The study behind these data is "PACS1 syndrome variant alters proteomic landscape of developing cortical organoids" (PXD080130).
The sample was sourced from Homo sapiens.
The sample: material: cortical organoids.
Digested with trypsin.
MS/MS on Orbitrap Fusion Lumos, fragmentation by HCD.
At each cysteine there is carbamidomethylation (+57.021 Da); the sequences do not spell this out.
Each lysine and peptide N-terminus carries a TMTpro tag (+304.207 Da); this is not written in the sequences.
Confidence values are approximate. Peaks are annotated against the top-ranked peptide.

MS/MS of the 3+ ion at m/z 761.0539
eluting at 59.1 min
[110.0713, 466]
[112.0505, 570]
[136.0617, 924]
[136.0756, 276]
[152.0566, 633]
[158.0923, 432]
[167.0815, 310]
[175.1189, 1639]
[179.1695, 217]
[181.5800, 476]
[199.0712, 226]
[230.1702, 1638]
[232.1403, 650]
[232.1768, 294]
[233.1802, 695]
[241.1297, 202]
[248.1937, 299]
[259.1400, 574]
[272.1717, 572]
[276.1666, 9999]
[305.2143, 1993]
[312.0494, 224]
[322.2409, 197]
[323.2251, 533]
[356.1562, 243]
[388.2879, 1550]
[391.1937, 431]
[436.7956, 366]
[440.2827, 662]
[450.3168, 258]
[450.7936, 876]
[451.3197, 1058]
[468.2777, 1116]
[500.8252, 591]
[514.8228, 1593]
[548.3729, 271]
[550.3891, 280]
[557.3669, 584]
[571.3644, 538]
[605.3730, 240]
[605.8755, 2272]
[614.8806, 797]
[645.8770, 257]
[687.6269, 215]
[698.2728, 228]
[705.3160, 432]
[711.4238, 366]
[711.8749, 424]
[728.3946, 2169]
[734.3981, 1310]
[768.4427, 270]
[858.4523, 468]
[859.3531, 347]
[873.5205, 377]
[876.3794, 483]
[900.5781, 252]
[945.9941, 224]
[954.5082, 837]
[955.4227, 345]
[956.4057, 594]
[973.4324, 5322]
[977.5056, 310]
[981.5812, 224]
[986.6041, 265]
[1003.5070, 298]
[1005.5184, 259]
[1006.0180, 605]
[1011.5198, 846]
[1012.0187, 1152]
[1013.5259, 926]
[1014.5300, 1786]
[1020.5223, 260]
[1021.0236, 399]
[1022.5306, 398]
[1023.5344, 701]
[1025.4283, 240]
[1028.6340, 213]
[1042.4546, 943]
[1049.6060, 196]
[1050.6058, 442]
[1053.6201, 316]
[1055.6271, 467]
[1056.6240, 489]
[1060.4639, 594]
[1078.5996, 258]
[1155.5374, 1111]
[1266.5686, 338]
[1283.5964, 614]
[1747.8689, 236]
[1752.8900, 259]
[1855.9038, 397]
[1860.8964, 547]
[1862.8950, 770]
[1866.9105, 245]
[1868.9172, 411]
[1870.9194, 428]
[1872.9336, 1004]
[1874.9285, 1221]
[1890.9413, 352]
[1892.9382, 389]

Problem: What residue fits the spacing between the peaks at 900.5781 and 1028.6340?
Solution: The gap amounts to 128.0559; the matching residue is glutamine (Q) at residue mass 128.0586.

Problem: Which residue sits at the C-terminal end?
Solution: It is arginine (R).

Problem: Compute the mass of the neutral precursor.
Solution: 2280.140 Da [(m/z − 1.00728) × 3].

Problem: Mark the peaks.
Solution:
276.1666 → y2
973.4324 → y9
605.8755 → b5-H3PO4++
728.3946 → parent-H3PO4+++
305.2143 → tag ion
175.1189 → y1
514.8228 → b3++
468.2777 → b1
1155.5374 → y11-H3PO4
1872.9336 → b11-H2O
1042.4546 → y10-H3PO4
450.7936 → b2++
954.5082 → b12-H3PO4++
440.2827 → a1
1283.5964 → y12-H3PO4
956.4057 → y9-NH3
259.1400 → y2-NH3
571.3644 → b4++
876.3794 → y8
858.4523 → y13-H3PO4++
158.0923 → y1-NH3
705.3160 → y6
391.1937 → y3
711.4238 → b7-H3PO4++
859.3531 → y8-NH3
955.4227 → y9-H2O
136.0756 → Imm-Y
768.4427 → b9-H3PO4++
900.5781 → b2
1028.6340 → b3

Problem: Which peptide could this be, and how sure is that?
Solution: YKQLS[Phospho]PNGGQEDTR, very strong

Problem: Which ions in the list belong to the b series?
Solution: b1, b2, b3 and b4.

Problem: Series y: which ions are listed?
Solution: y1, y2, y3, y6, y8 and y9.